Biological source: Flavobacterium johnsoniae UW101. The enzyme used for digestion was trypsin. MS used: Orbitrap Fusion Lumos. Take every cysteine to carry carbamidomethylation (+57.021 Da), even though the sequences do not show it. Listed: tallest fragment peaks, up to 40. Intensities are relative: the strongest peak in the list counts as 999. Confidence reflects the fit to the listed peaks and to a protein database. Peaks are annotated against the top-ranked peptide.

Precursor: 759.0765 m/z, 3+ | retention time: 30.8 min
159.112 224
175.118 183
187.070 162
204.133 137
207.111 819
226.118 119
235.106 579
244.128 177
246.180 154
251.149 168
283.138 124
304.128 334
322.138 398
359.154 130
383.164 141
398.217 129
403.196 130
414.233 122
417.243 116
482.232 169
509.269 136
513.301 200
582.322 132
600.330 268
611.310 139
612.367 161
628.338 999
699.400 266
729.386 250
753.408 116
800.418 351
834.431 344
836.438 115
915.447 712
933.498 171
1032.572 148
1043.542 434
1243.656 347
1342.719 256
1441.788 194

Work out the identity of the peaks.
628.338 y6, 207.111 a2, 915.447 y9, 235.106 b2, 1043.542 y10, 322.138 b3, 800.418 y8, 1243.656 y12, 834.431 b8, 304.128 b3-H2O, 1342.719 y13, 729.386 y7, 1441.788 y14, 244.128 internal DK, 933.498 b9, 482.232 internal PNGNV, 187.070 internal DA, 246.180 y2, 1032.572 b10, 383.164 internal PNGN, 611.310 y6-NH3, 403.196 b4-H2O, 359.154 internal SVGD, 414.233 internal GDKI, 417.243 y4, 753.408 prec-NH3^3

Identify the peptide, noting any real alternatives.
YASVGDKIVVSIKDATPNGNVK
Assignment confidence: firm

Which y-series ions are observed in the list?
y2, y4, y6, y7, y8, y9, y10, y12, y13 and y14.

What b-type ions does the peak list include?
b2, b3, b8, b9 and b10.

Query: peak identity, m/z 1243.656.
Assignment for m/z 1243.656: y12, i.e. the last 12 residues (SIKDATPNGNVK), charge 1+.